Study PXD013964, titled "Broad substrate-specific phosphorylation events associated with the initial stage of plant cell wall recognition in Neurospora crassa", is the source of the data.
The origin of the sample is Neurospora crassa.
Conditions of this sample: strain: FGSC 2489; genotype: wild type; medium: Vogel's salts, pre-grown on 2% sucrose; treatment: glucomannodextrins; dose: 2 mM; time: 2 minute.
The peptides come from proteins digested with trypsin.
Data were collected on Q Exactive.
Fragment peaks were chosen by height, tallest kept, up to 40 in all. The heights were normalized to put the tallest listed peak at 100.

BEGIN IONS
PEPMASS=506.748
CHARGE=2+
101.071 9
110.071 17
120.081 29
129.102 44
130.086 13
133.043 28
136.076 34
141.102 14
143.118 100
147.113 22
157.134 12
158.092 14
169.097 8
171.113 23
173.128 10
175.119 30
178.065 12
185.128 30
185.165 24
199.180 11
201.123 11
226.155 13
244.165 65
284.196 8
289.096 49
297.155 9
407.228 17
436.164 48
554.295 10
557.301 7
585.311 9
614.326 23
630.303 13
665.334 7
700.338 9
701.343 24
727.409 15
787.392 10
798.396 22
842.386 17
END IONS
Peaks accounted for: 147.11 [y1], 244.17 [y2], 407.23 [y3], 554.30 [y4], 842.39 [y6], 171.11 [b2], 129.10 [y1-H2O], 130.09 [y1-NH3], 226.16 [y2-H2O], 665.33 [y5-NH3], 143.12 [a2], 436.16 [internal-C[+57.0215]QF], 101.07 [Q immonium], 120.08 [F immonium], 133.04 [C(cam) immonium], 136.08 [Y immonium]
ID: AVC[+57.0215]QFYPK (near certain, 99%)
Modified residues: carbamidomethylation on C3 | Share of listed intensity explained: 55% | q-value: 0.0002 | Organism: Neurospora crassa | Precursor neutral mass: 1011.481 Da | Residues whose order the peaks leave open: A1-V2, C3-Q4